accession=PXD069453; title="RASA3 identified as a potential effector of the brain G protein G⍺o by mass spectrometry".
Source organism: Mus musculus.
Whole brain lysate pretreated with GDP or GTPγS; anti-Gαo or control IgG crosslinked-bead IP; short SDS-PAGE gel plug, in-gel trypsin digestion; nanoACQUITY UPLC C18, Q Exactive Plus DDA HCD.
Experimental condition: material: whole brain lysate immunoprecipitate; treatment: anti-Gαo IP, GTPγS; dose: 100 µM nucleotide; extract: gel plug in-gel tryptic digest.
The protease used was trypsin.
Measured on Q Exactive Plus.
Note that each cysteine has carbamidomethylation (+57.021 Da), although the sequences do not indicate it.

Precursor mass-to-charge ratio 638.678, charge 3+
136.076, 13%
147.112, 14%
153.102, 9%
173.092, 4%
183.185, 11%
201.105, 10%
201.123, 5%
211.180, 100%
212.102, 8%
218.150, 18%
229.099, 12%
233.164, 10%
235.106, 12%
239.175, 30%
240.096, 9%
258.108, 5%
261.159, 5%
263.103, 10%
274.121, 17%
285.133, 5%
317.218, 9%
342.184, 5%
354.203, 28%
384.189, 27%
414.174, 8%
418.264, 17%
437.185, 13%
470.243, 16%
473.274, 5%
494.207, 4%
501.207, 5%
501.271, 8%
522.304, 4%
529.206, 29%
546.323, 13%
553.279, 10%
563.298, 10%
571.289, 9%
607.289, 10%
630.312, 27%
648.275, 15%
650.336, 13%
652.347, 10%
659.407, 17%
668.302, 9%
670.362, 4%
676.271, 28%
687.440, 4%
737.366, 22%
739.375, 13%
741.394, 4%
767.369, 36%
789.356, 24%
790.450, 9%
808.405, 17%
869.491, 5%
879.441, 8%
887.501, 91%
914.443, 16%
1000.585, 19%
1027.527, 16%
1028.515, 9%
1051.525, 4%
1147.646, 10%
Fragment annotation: 147.112 (y(1) +K); 218.150 (y(2) +A); 317.218 (y(3) +V); 418.264 (y(4) +T); 546.323 (y(5) +Q); 659.407 (y(6) +L); 790.450 (y(7) +M); 887.501 (y(8) +P); 1000.585 (y(9) +L); 1147.646 (y(10) +F); 239.175 (b(2) +(+26.02)-VL); 354.203 (b(3) +D); 501.271 (b(4) +F); 630.312 (b(5) +E); 767.369 (b(6) +H); 384.189 (b(6) 2+); 914.443 (b(7) +F); 1027.527 (b(8) +L); 201.123 (y(2)-NH3); 869.491 (y(8)-H2O); 211.180 (a(2)); 473.274 (a(4)); 739.375 (a(6)); 201.105 (int(PM-CO)); 229.099 (int(PM)); 233.164 (int(FL-CO)); 235.106 (int(DF-CO)); 261.159 (int(FL)); 263.103 (int(DF)); 285.133 (int(HF)); 342.184 (int(LPM)); 414.174 (int(FEH)); 470.243 (int(PMLQ)); 529.206 (int(DFEH)); 571.289 (int(PMLQT)); 670.362 (int(PMLQTV))
Leading candidate: (+26.02)-VLDFEHFLPMLQTVAK
Estimated probability: 0.90
Other possibilities: nothing close
Mods: an acetaldehyde adduct on the N-terminus; Share of listed intensity explained: 69%; Backbone bonds with an ion: 14 of 15; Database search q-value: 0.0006; Species: Mus musculus; Order not fixed by the main ion series: V1-L2